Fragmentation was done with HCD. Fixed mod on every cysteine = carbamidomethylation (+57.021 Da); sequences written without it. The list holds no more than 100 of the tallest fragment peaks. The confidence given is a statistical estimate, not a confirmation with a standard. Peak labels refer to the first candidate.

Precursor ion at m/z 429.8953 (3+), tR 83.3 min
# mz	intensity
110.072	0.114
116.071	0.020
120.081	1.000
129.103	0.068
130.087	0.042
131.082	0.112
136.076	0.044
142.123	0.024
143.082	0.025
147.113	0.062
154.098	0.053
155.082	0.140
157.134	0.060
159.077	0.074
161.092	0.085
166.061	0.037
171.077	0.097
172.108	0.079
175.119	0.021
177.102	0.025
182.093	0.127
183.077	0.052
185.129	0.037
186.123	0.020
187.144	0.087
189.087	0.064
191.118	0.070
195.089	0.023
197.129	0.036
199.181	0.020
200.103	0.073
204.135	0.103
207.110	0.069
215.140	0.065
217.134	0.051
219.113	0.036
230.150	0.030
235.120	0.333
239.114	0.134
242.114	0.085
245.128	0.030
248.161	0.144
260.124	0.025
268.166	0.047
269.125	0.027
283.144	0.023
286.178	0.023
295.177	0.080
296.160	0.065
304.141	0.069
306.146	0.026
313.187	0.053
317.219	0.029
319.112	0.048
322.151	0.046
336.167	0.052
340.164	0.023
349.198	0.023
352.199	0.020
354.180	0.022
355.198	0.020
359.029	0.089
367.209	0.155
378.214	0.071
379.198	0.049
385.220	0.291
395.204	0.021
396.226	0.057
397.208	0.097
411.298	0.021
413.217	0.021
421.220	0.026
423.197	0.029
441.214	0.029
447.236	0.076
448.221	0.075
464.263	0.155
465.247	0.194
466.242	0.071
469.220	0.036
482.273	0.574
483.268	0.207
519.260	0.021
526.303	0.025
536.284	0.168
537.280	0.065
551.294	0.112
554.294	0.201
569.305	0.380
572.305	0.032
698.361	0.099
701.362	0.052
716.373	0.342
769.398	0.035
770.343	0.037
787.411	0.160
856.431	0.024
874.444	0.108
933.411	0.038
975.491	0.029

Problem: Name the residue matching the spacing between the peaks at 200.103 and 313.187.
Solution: Measured gap 113.084 versus residue mass 113.084: a match to leucine or isoleucine (L/I).

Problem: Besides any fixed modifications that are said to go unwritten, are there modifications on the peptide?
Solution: No.

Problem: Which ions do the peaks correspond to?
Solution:
* 147.11 = y1 +K
* 248.16 = y2 +T
* 385.22 = y3 +H
* 482.27 = y4 +P
* 569.31 = y5 +S
* 716.37 = y6 +F
* 787.41 = y7 +A
* 874.44 = y8 +S
* 975.49 = y9 +T
* 200.10 = b2 +QA
* 313.19 = b3 +L
* 572.31 = b6 +TSA
* 129.10 = y1-H2O
* 130.09 = y1-NH3
* 230.15 = y2-H2O
* 116.07 = y2-NH3^2
* 367.21 = y3-H2O
* 464.26 = y4-H2O
* 465.25 = y4-NH3
* 551.29 = y5-H2O
* 698.36 = y6-H2O
* 769.40 = y7-H2O
* 856.43 = y8-H2O
* 536.28 = y10-NH3^2
* 182.09 = b2-H2O
* 183.08 = b2-NH3
* 295.18 = b3-H2O
* 296.16 = b3-NH3
* 396.23 = b4-H2O
* 397.21 = b4-NH3
* 554.29 = b6-H2O
* 701.36 = b7-H2O
* 172.11 = a2
* 131.08 = SA-CO internal
* 157.13 = AL-CO internal
* 159.08 = SA internal
* 161.09 = TS-CO internal
* 171.08 = TS-H2O internal
* 185.13 = AL internal
* 187.14 = LT-CO internal
* 189.09 = TS internal
* 191.12 = AF-CO internal
* 197.13 = LT-H2O internal
* 215.14 = LT internal
* 219.11 = AF internal
* 235.12 = PH internal
* 239.11 = HT internal
* 242.11 = TSA-H2O internal
* 260.12 = TSA internal
* 268.17 = ALT-H2O internal
* 286.18 = ALT internal
* 304.14 = SPH-H2O internal
* 306.15 = SAF internal
* 322.15 = SPH internal
* 336.17 = PHT internal
* 423.20 = SPHT internal
* 469.22 = FSPH internal
* 110.07 = immonium H
* 120.08 = immonium F

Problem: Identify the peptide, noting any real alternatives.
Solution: QALTSAFSPHTK (confidence 0.99)

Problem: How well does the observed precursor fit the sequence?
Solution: The calculated m/z equals 429.8946; accordingly, the error equals +1.7 ppm.

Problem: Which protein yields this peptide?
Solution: D-3-phosphoglycerate dehydrogenase (PHGDH, O43175), residues 319 to 330.